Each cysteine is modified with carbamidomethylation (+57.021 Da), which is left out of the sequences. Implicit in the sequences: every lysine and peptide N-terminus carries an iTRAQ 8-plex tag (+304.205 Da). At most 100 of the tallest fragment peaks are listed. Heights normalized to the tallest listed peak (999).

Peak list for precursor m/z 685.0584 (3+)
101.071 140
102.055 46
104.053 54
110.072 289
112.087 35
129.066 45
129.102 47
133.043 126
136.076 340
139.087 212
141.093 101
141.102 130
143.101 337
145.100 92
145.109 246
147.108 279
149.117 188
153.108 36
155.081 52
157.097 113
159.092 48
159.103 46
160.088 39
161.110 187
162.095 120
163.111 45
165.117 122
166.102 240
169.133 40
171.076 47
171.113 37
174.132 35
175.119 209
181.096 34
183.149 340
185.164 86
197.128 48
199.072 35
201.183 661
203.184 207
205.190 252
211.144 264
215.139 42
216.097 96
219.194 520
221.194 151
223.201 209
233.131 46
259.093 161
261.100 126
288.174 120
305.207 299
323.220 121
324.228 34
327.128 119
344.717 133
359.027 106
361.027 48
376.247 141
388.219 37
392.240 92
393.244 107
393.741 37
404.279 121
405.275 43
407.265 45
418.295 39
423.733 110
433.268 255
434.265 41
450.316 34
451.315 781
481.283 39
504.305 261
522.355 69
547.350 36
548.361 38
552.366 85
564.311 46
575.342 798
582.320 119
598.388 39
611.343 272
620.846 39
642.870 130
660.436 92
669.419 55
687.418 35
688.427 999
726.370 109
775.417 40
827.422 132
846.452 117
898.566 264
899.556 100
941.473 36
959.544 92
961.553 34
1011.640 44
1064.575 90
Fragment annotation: 451.315 = y1 +K, 611.343 = y2 +C, 726.370 = y3 +D, 827.422 = y4 +T, 941.473 = y5 +N, 775.417 = y11(2+), 433.268 = b1 +Q, 504.305 = b2 +A, 575.342 = b3 +A, 688.427 = b4 +L, 898.566 = b6 +PL, 1011.640 = b7 +L, 405.275 = a1, 547.350 = a3, 324.228 = int(LPL), 101.071 = imm. Q, 133.043 = imm. C(cam)
Call: QAALPLLTNTDCK - confident, 99%
Mods: only the fixed ones
Elemental formula: C75[13C]14H153N23[15N]2O27S
Explained intensity: 30%
Bonds covered: 11 of 12
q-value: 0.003
From protein: Chymotrypsinogen (A0A219KQ15)
Measured neutral mass: 2052.153 Da
Specificity: one end was not made by the enzyme
Residues whose order the peaks leave open: P5-L6

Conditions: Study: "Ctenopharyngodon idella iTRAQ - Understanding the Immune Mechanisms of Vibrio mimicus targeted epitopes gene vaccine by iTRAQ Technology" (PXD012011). Sample organism: Ctenopharyngodon idella. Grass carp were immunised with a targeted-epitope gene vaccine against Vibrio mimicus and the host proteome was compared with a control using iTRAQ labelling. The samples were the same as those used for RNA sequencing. Protein digestion was performed with trypsin. Run on Q Exactive.